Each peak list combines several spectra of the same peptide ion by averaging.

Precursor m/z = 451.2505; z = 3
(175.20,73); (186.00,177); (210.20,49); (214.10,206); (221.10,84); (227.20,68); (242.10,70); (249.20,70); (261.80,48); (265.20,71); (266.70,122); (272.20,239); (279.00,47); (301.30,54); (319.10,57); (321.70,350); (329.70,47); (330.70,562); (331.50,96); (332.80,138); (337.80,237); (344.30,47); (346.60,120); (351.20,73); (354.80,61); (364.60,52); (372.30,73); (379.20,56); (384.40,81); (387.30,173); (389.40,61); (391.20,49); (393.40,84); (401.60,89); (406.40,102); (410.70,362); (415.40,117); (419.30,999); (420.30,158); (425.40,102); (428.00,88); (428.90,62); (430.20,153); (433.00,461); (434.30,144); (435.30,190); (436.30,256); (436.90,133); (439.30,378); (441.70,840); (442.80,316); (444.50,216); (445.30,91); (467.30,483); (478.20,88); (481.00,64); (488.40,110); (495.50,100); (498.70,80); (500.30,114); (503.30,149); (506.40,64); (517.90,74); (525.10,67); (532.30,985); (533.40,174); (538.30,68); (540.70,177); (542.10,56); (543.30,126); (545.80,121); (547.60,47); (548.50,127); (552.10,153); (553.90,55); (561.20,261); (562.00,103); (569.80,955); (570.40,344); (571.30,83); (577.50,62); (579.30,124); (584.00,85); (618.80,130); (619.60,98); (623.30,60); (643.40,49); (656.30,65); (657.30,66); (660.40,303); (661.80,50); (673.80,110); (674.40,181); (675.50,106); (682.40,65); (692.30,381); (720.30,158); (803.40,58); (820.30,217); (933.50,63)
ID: NVYTTLQLFPR (confidence 99%)
Modifications: none | Elemental formula: C63H98N16O17 | Calculated mass: 1350.7296 Da | Backbone bonds with an ion: 9 of 10 | Protein: UPF0674 endoplasmic reticulum membrane protein C2G5.01 (SPBC2G5.01, O94280) | Protein positions: 124-134
Peak identities: 175.20 y(1), 272.20 y(2), 419.30 y(3), 532.30 y(4), 266.70 y(4)^2, 660.40 y(5), 330.70 y(5)^2, 387.30 y(6)^2, 488.40 y(8)^2, 569.80 y(9)^2, 214.10 b(2), 478.20 b(4), 579.30 b(5), 692.30 b(6), 346.60 b(6)^2, 410.70 b(7)^2, 933.50 b(8), 467.30 b(8)^2, 540.70 b(9)^2, 337.80 b(6)-H2O^2, 803.40 b(7)-NH3, 420.30 y(3) 13C, 533.40 y(4) 13C

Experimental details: Organism of origin: Schizosaccharomyces pombe. The spectra were recorded with CID fragmentation. Fragment masses are of low resolution, good to about 0.5 m/z.